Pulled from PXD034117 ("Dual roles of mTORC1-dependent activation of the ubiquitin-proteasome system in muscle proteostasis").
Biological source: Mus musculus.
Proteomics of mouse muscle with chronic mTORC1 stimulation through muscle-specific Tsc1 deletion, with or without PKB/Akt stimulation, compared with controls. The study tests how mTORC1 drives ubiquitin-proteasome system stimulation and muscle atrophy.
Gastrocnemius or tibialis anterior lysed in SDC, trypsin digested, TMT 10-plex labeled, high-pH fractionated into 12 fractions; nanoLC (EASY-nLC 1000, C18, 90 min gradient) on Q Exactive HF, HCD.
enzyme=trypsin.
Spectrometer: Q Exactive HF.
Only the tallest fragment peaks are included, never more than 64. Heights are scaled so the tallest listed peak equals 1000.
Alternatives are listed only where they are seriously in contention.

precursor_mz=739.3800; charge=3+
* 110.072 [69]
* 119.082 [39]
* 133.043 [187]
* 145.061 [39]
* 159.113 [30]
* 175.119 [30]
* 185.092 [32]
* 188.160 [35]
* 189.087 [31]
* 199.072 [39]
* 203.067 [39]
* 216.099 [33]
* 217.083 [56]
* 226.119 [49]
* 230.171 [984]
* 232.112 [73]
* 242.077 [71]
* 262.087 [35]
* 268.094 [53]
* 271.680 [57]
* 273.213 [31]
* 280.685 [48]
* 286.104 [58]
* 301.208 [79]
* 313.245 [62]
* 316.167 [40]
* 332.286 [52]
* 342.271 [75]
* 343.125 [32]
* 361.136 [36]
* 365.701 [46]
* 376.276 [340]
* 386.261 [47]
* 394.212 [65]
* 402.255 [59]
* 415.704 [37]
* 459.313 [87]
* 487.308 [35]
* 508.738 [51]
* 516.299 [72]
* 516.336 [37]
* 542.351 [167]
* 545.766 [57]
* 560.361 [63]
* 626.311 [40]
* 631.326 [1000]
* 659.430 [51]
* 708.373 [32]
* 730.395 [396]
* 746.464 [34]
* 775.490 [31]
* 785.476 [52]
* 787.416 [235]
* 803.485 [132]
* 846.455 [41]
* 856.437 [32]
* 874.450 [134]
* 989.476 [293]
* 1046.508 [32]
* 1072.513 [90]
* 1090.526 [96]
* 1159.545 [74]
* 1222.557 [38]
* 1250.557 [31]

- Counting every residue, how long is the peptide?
  It has 17 residues.

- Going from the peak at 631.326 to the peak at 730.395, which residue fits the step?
  A gap of 99.069 fits valine (V), residue mass 99.068.

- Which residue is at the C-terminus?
  That is lysine (K).

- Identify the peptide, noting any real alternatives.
  [+229.1629]-ATNDVGSDTC[+57.0215]VGSVTM[+15.9949]K[+229.1629]
ID confidence: 0.90

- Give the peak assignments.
  133.043 is imm(C(cam)) | 145.061 is GS internal | 189.087 is DT-CO internal | 199.072 is DT-H2O internal | 203.067 is SD internal | 216.099 is TN internal | 217.083 is DT internal | 230.171 is cleaved tag | 262.087 is TC[+57.0215] internal | 273.213 is a_1 | 301.208 is b_1 | 361.136 is GSDT internal | 376.276 is y_1 | 402.255 is b_2 | 459.313 is y_2-CH4SO | 516.299 is b_3 | 560.361 is y_3-CH4SO | 631.326 is b_4 | 659.430 is y_4-CH4SO | 730.395 is b_5 | 746.464 is y_5-CH4SO | 787.416 is b_6 | 803.485 is y_6-CH4SO | 846.455 is a_7 | 856.437 is b_7-H2O | 874.450 is b_7 | 989.476 is b_8 | 1072.513 is b_9-H2O | 1090.526 is b_9 | 1222.557 is a_10 | 1250.557 is b_10

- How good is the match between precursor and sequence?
  The mass error is +14.2 ppm, as the calculated m/z is 739.3695.

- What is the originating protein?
  Titin (Ttn, A2ASS6), residues 8361 to 8377.

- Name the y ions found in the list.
  y1.

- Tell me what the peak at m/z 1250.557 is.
  Assignment for m/z 1250.557: b_10, i.e. the first 10 residues (ATNDVGSDTC), charge 1+.